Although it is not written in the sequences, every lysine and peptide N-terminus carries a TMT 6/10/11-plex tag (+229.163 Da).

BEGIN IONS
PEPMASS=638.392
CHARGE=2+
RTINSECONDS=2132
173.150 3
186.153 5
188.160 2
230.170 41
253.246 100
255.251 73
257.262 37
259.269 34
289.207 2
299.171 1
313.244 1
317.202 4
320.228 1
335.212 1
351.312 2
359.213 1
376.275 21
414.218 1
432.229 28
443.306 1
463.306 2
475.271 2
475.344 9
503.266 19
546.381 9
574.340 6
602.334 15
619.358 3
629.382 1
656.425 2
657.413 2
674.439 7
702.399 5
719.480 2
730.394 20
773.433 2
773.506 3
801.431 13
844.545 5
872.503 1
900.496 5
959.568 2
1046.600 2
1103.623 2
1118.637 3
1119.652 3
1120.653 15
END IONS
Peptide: SDAVQAVK (prob. 90%)
Calculated monoisotopic mass: 1274.7600 Da | Explained intensity: 43% | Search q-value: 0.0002
Peak annotations: cleaved tag 230.17; b2 432.23; y1 376.28; b5 730.39; b3 503.27; b4 602.33; b6 801.43; y2 475.34; y3 546.38; y4 674.44; a4 574.34; y6 844.55; a5 702.40; b7 900.50; b1 317.20; y5 773.51; a6 773.43; a3 475.27; y4-NH3 657.41; a1 289.21; y7 959.57; y4-H2O 656.43; internal AVQ 299.17; a7 872.50; b2-H2O 414.22; precursor-H2O++ 629.38

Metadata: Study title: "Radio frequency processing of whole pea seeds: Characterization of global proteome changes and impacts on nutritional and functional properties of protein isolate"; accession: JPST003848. The sample derives from Lathyrus oleraceus subsp. oleraceus. Cleaved with trypsin. Instrument used: Q Exactive.